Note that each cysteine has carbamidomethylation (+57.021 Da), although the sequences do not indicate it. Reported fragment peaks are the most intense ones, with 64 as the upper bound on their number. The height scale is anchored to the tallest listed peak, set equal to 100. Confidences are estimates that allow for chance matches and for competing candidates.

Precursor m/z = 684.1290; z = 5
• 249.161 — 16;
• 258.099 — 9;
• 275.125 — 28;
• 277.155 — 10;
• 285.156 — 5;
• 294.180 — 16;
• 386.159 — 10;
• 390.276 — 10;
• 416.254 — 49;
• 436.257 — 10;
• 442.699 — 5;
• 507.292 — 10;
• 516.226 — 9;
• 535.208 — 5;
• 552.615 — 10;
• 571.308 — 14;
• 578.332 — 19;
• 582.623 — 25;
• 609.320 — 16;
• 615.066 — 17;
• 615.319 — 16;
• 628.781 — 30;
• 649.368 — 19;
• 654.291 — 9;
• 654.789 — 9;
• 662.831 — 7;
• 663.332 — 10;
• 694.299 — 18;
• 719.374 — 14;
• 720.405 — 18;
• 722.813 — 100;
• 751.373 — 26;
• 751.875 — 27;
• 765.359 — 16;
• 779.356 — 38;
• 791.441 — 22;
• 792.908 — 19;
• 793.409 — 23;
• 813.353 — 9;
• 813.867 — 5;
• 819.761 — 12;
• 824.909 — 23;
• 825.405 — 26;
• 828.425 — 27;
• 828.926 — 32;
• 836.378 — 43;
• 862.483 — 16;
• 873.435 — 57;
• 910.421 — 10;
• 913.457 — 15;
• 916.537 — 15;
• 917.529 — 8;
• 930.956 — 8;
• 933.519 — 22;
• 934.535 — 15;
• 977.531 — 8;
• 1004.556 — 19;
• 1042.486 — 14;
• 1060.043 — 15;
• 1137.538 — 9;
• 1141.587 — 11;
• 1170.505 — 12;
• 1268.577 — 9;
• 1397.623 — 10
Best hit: HHEMPNREPAGMGLNPFGDSTHAAAAAAAAAAFK
Confidence in the match: 0.99
Competing matches: none
Mods: none
Formula: C147H222N46O45S2
Precursor mass error: +4.3 ppm
Intensity explained: 58%
Protein's organism: Homo sapiens
Precursor neutral mass: 3415.609 Da
Residues the ladder does not order: E3-M4, P5-E8, P9-G11, G18-T21, F33-K34
Peak annotations: 294.180 (y2), 436.257 (y4), 507.292 (y5), 578.332 (y6), 649.368 (y7), 720.405 (y8), 791.441 (y9), 862.483 (y10), 933.519 (y11), 1004.556 (y12), 571.308 (y13^2), 751.373 (y17^2), 824.909 (y18^2), 873.435 (y19^2), 582.623 (y19^3), 275.125 (b2), 535.208 (b4), 516.226 (b8^2), 628.781 (b11^2), 694.299 (b12^2), 722.813 (b13^2), 779.356 (b14^2), 836.378 (b15^2), 277.155 (y2-NH3), 386.159 (b3-H2O), 442.699 (b7-H2O^2), 285.156 (int(GLN)), 751.875 (y17^2+i), 825.405 (y18^2+i)

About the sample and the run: The sample derives from Homo sapiens. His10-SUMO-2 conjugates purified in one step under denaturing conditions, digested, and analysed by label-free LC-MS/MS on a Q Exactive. Sample details: strain: U2OS; treatment: untreated; time: 0 h; extract: His10-SUMO-2 conjugate purification (denaturing). Peptides were produced with trypsin as the protease. The spectra were recorded with HCD fragmentation.